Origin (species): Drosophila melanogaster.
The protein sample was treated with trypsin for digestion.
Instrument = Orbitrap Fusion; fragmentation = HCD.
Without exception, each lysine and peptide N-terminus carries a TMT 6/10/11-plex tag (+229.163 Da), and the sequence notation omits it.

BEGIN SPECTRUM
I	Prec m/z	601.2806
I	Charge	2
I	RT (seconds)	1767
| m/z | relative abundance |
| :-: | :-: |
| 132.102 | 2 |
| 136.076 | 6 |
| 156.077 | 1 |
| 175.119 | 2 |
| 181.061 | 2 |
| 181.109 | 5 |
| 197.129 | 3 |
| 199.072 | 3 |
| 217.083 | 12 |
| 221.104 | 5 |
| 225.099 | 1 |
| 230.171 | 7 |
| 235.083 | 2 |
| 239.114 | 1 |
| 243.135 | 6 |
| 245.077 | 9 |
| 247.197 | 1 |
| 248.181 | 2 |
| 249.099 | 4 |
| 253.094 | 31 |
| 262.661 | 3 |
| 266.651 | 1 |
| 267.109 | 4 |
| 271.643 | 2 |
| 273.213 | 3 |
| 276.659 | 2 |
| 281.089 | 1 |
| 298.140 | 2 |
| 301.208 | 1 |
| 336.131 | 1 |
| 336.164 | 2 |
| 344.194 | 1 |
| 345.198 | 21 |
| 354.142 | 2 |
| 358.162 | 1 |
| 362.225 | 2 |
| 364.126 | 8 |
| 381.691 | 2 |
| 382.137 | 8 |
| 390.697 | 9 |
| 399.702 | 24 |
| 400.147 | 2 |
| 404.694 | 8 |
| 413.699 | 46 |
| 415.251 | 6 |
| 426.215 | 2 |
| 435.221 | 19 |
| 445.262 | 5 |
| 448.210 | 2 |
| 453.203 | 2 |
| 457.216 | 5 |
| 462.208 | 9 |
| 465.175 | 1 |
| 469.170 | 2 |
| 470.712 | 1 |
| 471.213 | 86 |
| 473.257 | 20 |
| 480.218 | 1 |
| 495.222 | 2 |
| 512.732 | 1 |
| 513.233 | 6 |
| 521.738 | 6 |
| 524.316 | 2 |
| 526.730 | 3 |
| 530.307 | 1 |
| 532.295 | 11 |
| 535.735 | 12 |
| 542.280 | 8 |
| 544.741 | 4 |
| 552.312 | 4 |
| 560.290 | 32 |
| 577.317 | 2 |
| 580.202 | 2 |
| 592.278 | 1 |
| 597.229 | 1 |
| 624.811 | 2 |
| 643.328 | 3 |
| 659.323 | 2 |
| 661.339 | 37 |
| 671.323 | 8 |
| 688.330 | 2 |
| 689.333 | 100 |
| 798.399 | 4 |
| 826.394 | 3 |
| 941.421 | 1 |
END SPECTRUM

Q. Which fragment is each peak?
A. 132.102 -> y1 +L, 513.233 -> y4 +HDE, 345.198 -> b1 +D, 473.257 -> b2 +Q, 560.290 -> b3 +S, 689.333 -> b4 +E, 826.394 -> b5 +H, 413.699 -> b5²⁺, 941.421 -> b6 +D, 471.213 -> b6²⁺, 535.735 -> b7²⁺ +E, 243.135 -> y2-H2O, 358.162 -> y3-H2O, 495.222 -> y4-H2O, 542.280 -> b3-H2O, 671.323 -> b4-H2O, 404.694 -> b5-H2O²⁺, 462.208 -> b6-H2O²⁺, 526.730 -> b7-H2O²⁺, 445.262 -> a2, 532.295 -> a3, 661.339 -> a4, 798.399 -> a5, 592.278 -> prec-H2O²⁺, 199.072 -> internal SE-H2O, 217.083 -> internal SE, 225.099 -> internal HD-CO, 239.114 -> internal EH-CO, 245.077 -> internal DE, 249.099 -> internal EH-H2O, 253.094 -> internal HD, 267.109 -> internal EH, 336.131 -> internal SEH-H2O, 354.142 -> internal SEH, 364.126 -> internal EHD-H2O, 382.137 -> internal EHD, 469.170 -> internal SEHD, 230.171 -> intact tag

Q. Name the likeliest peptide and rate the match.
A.
  DQSEHDEL [98%]